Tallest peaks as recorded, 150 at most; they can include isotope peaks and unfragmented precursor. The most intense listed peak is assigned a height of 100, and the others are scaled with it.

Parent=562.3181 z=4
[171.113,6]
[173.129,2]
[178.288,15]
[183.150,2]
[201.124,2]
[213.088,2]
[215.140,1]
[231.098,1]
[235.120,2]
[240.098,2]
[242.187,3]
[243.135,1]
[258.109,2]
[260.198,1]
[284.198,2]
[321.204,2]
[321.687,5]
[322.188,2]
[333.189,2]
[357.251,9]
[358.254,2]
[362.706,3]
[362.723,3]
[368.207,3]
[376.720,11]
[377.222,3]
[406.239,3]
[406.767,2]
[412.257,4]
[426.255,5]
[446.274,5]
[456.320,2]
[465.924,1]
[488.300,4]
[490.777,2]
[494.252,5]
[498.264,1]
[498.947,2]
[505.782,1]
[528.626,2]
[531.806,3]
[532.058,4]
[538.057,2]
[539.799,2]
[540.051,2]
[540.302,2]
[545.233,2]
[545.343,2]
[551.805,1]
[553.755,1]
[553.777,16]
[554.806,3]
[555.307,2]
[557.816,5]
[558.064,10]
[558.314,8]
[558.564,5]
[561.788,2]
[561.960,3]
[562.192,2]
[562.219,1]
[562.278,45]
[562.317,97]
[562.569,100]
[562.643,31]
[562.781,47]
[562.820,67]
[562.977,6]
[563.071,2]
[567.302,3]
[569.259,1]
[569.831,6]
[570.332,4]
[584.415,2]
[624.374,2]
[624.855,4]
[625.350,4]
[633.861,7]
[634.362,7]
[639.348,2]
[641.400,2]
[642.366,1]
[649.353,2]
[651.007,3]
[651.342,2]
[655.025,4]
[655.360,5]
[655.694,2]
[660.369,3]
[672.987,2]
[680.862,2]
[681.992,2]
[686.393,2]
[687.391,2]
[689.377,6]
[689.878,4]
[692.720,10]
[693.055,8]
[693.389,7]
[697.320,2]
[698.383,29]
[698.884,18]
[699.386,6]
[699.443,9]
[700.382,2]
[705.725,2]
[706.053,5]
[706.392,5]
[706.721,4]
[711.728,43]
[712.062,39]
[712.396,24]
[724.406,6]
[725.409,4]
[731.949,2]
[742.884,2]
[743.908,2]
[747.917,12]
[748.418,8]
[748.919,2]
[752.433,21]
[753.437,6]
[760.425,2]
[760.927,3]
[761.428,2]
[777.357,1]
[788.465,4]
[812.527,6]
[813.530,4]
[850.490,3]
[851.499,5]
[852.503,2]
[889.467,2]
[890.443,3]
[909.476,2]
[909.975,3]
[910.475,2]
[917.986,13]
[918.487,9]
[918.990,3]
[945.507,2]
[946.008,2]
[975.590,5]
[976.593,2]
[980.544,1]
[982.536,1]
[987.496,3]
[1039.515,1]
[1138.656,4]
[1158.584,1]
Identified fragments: 171.113 -> b2 | 213.088 -> internal PD | 240.098 -> internal EQ-H2O | 242.187 -> y2-H2O | 258.109 -> internal EQ | 260.198 -> y2 | 284.198 -> b3 | 357.251 -> y3 | 358.254 -> y3 isotope | 368.207 -> b7-NH3++ | 376.720 -> b7++ | 377.222 -> b7++ isotope | 406.767 -> y7++ | 426.255 -> b8++ | 456.320 -> y4 | 465.924 -> y11+++ | 488.300 -> y8++ | 490.777 -> b9++ | 498.947 -> y12+++ | 554.806 -> b10++ | 555.307 -> b10++ isotope | 557.816 -> parent-H2O++++ | 558.064 -> parent-NH3++++ | 558.314 -> parent-NH3++++ isotope | 558.564 -> parent-NH3++++ 2nd isotope | 562.317 -> parent++++ | 562.569 -> parent++++ isotope | 562.820 -> parent++++ 2nd isotope | 563.071 -> parent++++ 3rd isotope | 569.259 -> internal PDQVE | 569.831 -> y9++ | 570.332 -> y9++ isotope | 584.415 -> y5 | 624.374 -> b6 | 624.855 -> y10-H2O++ | 633.861 -> y10++ | 634.362 -> y10++ isotope | 655.025 -> y16+++ | 655.360 -> y16+++ isotope | 655.694 -> y16+++ 2nd isotope | 689.377 -> y11-H2O++ | 689.878 -> y11-H2O++ isotope | 692.720 -> y17+++ | 693.055 -> y17+++ isotope | 693.389 -> y17+++ 2nd isotope | 697.320 -> internal PDQVEQ | 698.383 -> y11++ | 698.884 -> y11++ isotope | 699.386 -> y11++ 2nd isotope | 699.443 -> y6 | 711.728 -> y18+++ | 712.062 -> y18+++ isotope | 712.396 -> y18+++ 2nd isotope | 747.917 -> y12++ | 748.418 -> y12++ isotope | 748.919 -> y12++ 2nd isotope | 752.433 -> b7 | 753.437 -> b7 isotope | 812.527 -> y7 | 813.530 -> y7 isotope | 851.499 -> b8 | 852.503 -> b8 isotope | 909.476 -> y15-NH3++ | 909.975 -> y15-NH3++ isotope | 910.475 -> y15-NH3++ 2nd isotope | 917.986 -> y15++ | 918.487 -> y15++ isotope | 918.990 -> y15++ 2nd isotope | 945.507 -> b16++ | 946.008 -> b16++ isotope | 975.590 -> y8 | 976.593 -> y8 isotope | 980.544 -> b9 | 1138.656 -> y9
Leading candidate: LGIKPDQVEQYYIDKVPLK 0.99
Molecular formula: C105H168N24O30
Calculated monoisotopic mass: 2245.2358 Da
Precursor error: +3.3 ppm
Backbone bonds with an ion: 16 of 18
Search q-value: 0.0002
Protein's organism: Escherichia coli

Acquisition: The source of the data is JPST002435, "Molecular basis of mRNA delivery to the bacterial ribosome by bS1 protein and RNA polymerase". The sample derives from Escherichia coli. Sample details: fraction: peptide SEC fraction 8. Protease used: trypsin. Mass spectrometer: Orbitrap Fusion Lumos. Fragmentation method: HCD.